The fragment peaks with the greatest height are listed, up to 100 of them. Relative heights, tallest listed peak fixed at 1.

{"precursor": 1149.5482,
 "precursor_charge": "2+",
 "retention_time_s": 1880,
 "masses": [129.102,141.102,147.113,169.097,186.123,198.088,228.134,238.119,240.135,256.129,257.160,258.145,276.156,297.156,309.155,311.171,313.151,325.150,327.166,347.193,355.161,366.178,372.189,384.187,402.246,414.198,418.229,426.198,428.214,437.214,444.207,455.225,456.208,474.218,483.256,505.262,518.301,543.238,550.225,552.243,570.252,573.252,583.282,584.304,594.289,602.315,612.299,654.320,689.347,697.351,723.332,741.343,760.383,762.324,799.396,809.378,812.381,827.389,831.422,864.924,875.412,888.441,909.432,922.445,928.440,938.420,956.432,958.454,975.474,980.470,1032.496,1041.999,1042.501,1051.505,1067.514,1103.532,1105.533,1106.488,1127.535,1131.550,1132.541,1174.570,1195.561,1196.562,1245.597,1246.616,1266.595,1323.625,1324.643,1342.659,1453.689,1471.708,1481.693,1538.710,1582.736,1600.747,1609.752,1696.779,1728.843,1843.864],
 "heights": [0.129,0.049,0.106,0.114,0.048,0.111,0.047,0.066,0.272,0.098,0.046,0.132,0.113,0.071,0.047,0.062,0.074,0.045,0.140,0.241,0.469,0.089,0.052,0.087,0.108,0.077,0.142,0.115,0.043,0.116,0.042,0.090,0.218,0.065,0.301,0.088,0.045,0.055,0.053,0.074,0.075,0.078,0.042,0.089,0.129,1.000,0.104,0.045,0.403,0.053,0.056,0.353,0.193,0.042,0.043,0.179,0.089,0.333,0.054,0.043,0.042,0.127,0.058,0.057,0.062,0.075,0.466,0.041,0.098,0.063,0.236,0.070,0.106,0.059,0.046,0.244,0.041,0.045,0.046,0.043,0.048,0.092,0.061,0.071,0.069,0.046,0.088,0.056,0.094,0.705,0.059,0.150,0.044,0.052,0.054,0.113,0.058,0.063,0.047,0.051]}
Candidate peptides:
  GSAPAADKEEPAAAGSGAASPSAAEK - almost certain
Theoretical neutral mass: 2297.0771 Da | Error: +2.0 ppm | Explained intensity: 80% | Cleavages seen: 23 of 25 | Organism: Homo sapiens | Order not fixed by the main ion series: G1-A3
Peak assignments: 147.113 (y1); 276.156 (y2); 347.193 (y3); 418.229 (y4); 505.262 (y5); 602.315 (y6); 689.347 (y7); 760.383 (y8); 831.422 (y9); 888.441 (y10); 975.474 (y11); 1032.496 (y12); 1103.532 (y13); 1174.570 (y14); 1245.597 (y15); 1342.659 (y16); 1471.708 (y17); 1600.747 (y18); 1728.843 (y19); 864.924 (y19^2); 1843.864 (y20); 922.445 (y20^2); 1041.999 (y23^2); 313.151 (b4); 384.187 (b5); 455.225 (b6); 570.252 (b7); 827.389 (b9); 956.432 (b10); 1195.561 (b13); 1266.595 (b14); 1323.625 (b15); 1538.710 (b18); 1609.752 (b19); 1696.779 (b20); 129.102 (y1-H2O); 258.145 (y2-H2O); 584.304 (y6-H2O); 958.454 (y11-NH3); 1324.643 (y16-H2O); 1453.689 (y17-H2O); 1582.736 (y18-H2O); 198.088 (b3-H2O); 366.178 (b5-H2O); 437.214 (b6-H2O); 552.243 (b7-H2O); 809.378 (b9-H2O); 938.420 (b10-H2O); 799.396 (a9); 928.440 (a10); 141.102 (int AP-CO); 169.097 (int AP); 238.119 (int SAP-H2O); 240.135 (int APA); 256.129 (int SAP); 311.171 (int APAA); 327.166 (int SAPA); 355.161 (int PAAD); 444.207 (int ADKE); 456.208 (int PSAAE); 483.256 (int PAADK); 612.299 (int PAADKE); 1042.501 (y23^2 13C); 1196.562 (b13 13C)

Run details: The sample comes from Homo sapiens. Sample details: clinical group: histologically normal; time: fetal; material: brain; extract: basic reversed-phase peptide fractionation; method: basic reversed-phase fractionation, LTQ Orbitrap Elite; fraction: 17. Dissociation method: HCD.